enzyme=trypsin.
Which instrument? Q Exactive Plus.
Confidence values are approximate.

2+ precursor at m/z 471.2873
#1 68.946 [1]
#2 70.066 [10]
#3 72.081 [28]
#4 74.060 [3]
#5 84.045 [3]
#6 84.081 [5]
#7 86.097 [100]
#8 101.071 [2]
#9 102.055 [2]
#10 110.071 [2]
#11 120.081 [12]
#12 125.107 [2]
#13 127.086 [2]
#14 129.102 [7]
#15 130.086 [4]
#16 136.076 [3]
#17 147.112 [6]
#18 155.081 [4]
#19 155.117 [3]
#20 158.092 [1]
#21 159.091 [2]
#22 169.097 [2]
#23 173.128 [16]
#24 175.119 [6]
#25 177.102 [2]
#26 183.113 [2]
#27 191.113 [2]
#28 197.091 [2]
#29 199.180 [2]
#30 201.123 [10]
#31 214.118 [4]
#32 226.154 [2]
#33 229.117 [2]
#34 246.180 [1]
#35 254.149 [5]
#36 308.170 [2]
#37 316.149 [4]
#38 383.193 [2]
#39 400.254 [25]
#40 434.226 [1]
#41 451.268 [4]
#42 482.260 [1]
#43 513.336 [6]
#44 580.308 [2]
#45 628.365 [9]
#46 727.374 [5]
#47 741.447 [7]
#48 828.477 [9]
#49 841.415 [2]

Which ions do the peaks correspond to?
y1 (147.112), y2 (246.180), y4 (400.254), y5 (513.336), y6 (628.365), y7 (741.447), y8 (828.477), b2 (201.123), y1-18 (129.102), y1-17 (130.086), b2-18 (183.113), a2 (173.128), PG-28 internal (127.086), PG internal (155.081), ID internal (229.117), PGV internal (254.149), SID internal (316.149), DLPG internal (383.193), Imm-P (70.066), Imm-V (72.081), Imm-K-17 (84.081), Imm-L/I (86.097)

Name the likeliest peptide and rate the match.
LSIDLPGVK
Certainty: very high

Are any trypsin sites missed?
Count: 0.

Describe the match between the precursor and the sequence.
Calculation gives m/z 471.2869, hence an error of +0.8 ppm.

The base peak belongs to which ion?
The ion Imm-L/I accounts for m/z 86.097: the immonium ion of leucine or isoleucine.